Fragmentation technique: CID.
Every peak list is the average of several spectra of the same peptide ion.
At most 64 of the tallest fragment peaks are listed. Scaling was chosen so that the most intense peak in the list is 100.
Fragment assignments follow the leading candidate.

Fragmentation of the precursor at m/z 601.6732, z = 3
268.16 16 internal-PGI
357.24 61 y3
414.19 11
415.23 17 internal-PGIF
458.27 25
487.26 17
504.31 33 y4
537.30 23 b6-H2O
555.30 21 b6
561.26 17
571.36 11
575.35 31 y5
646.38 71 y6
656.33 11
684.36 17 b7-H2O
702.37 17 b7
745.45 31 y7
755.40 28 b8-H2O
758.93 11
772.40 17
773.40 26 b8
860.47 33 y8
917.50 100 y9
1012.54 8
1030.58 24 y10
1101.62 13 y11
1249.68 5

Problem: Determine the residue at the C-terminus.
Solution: K, lysine.

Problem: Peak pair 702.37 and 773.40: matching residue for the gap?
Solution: Peak-to-peak difference 71.03; matches alanine (A), residue mass 71.04.

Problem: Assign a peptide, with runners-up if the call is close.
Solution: TSVPGIFAIGDVAAFPLK, 99%